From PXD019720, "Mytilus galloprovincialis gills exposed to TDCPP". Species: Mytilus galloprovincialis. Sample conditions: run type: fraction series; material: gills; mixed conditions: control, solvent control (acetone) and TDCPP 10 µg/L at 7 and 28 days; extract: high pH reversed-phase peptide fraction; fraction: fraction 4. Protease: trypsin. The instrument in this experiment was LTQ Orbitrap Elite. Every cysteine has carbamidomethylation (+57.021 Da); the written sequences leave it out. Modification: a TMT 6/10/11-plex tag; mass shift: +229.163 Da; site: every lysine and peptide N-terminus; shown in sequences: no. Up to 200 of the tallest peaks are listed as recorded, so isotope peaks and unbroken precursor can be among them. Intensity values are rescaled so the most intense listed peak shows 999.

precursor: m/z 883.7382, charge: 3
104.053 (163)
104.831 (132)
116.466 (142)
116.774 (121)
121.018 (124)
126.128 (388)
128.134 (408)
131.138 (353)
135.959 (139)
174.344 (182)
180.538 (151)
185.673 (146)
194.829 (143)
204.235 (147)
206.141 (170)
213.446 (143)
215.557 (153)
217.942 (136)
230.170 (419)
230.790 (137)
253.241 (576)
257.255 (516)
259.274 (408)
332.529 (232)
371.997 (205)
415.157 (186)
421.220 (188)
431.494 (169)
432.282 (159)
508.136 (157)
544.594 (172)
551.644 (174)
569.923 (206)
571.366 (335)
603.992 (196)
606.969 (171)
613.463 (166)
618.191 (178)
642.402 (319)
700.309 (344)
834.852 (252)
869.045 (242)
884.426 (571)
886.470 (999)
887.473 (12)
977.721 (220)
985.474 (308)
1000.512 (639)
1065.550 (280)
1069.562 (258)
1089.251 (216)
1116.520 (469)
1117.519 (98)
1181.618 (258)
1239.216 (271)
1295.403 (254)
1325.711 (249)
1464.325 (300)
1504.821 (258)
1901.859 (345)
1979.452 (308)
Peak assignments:
y5	700.309
y8	985.474
y9	1116.520
b3	571.366
b4	642.402
b6	886.470
b7	1000.512
y3-H2O	421.220
immonium M	104.053
whole tag	230.170
tag reporter	126.128
tag reporter	128.134
tag reporter	131.138
b6 isotope	887.473
y9 isotope	1117.519
Putative peptide: LVEAEDNMNCQMTAITCTYR
Posterior probability: 0.90
Other contenders: none
Mods: only the fixed ones
Chemical formula: C105[13C]4H178N29[15N]O38S4
Intensity explained: 35%
Bond coverage: 7 of 19
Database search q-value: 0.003
Order taken from the database: L1-E3, E5-D6, M8-Q11, T13-I15, T16-R20